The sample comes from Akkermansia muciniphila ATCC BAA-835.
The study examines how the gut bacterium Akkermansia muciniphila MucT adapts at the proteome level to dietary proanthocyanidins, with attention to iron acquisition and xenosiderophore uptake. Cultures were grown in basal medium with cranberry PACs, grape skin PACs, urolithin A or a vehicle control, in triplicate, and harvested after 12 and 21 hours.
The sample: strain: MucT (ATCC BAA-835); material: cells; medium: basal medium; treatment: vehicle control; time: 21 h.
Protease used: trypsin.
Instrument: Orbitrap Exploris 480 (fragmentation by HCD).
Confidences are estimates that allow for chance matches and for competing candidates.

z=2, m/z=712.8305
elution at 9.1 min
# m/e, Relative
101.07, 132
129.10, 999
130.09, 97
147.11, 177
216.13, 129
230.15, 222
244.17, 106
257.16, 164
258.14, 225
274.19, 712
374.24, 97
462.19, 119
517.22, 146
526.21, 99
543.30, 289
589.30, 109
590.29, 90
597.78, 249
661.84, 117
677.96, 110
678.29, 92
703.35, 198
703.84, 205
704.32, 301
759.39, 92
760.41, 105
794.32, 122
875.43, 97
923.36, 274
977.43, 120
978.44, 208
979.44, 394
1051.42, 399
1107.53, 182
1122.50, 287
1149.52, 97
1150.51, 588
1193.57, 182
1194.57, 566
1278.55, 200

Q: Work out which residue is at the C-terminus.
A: Lysine, i.e. K.

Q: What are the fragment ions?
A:
mz,ion
147.11,y1 +K
374.24,y3 +VQ
517.22,b4
794.32,b6 +YN
923.36,b7 +E
462.19,b7 2+
1051.42,b8 +Q
526.21,b8 2+
1150.51,b9 +V
1278.55,b10 +Q
129.10,y1-H2O
130.09,y1-NH3
257.16,y2-H2O
258.14,y2-NH3
1122.50,a9
704.32,prec-NH3 2+
101.07,immonium Q

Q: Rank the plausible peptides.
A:
  MRNDYNEQVQK (confident)

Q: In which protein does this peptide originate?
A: Serine/threonine protein kinase (Amuc_0196, B2UM91), residues 318 to 328.